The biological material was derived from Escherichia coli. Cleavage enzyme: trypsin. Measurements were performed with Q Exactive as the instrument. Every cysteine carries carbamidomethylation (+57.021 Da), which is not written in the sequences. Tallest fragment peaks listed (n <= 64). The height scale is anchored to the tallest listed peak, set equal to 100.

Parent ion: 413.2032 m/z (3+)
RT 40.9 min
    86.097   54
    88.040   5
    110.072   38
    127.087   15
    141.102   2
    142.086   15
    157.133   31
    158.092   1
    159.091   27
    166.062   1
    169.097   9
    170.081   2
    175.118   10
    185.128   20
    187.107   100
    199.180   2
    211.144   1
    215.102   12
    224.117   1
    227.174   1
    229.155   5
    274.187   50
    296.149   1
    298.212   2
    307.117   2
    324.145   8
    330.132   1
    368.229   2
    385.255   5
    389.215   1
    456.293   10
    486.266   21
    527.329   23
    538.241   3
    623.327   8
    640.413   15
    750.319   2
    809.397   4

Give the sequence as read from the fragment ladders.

Precursor m/z = 413.2032, charge = 3+, neutral mass = 1236.588 Da.

The y series goes from the C-terminus, and its starting value is water plus a proton (19.018):
y1 175.118: +156.100 = R
y2 274.187: +99.069 = V
y3 389.215: +115.028 = D
y4 486.266: +97.051 = P
y5 623.327: +137.061 = H
y6 809.397: +186.070 = W
From the last y ion to the intact peptide (MH+): 428.20 = an unread stretch

The b series is read from the N-terminus and starts from a proton (1.007):
b2 215.102: +214.095 = possibly D + V
b3 330.132: +115.030 = D

b 330.132 plus y 809.397 differs from the neutral mass plus two protons by 99.07 = V

So far the sequence reads [214.095 Da]DVWHPDVR, with masses in place of the unread parts.

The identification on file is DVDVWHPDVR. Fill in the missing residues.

DV accounts for the 214.095 gap (calc. 214.095).
Whole peptide: calculated 1236.589 Da, measured 1236.588.

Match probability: 99%
Peak identities:
88.04 → a1
110.07 → immonium H
158.09 → y1-NH3
159.09 → immonium W
175.12 → y1
187.11 → a2
215.10 → b2
274.19 → y2
296.15 → int. WH-CO
324.15 → int. WH
330.13 → b3
389.22 → y3
486.27 → y4
538.24 → int. DVWH
623.33 → y5
809.40 → y6